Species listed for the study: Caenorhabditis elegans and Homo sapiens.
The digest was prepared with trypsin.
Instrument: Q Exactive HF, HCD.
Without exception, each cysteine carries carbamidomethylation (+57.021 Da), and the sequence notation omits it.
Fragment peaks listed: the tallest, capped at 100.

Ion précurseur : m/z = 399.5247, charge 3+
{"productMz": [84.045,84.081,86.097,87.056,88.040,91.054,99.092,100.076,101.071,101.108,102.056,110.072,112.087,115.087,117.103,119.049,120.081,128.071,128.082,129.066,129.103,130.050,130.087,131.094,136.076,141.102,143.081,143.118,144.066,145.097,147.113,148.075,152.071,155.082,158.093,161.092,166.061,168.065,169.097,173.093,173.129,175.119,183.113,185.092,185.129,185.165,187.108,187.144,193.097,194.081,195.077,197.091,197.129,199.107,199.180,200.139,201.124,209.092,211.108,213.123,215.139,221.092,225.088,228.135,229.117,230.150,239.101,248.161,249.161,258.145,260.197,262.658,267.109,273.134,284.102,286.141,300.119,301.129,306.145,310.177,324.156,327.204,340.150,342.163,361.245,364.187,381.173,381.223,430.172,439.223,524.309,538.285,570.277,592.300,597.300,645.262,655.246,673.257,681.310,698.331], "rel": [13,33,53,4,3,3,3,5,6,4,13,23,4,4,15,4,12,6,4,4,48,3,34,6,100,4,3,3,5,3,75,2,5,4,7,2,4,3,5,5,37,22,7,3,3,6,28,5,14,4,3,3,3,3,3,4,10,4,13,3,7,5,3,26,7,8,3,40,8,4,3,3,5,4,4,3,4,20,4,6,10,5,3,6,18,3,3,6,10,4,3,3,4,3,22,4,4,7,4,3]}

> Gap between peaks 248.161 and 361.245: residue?
The gap is 113.084, which matches leucine or isoleucine (L/I), residue mass 113.084.

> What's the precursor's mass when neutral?
In daltons, 1195.552, from (m/z − 1.00728) × 3.

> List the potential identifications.
YHEEGGYITK (0.99)

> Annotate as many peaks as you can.
136.076 is immonium Y; 147.113 is y1+; 86.097 is immonium L/I; 129.103 is y1-H2O+; 248.161 is y2+; 130.087 is y1-NH3+; 84.081 is immonium K-NH3; 110.072 is immonium H; 301.129 is b2+; 361.245 is y3+; 193.097 is internal GY-CO; 102.056 is immonium E; 84.045 is immonium E-H2O; 430.172 is b3+; 230.150 is y2-H2O+; 673.257 is b6+; 215.139 is internal IT; 267.109 is internal HE; 187.144 is internal IT-CO; 221.092 is internal GY; 101.108 is immonium K; 655.246 is b6-H2O+; 645.262 is a6+; 273.134 is a2+; 524.309 is y4+; 262.658 is y4++; 197.129 is internal IT-H2O

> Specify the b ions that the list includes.
b2, b3 and b6.

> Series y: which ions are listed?
y1, y2, y3 and y4.

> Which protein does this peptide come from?
Protein F37C4.5 (CELE_ZK1055.7, O76449, Caenorhabditis elegans), residues 452 to 461.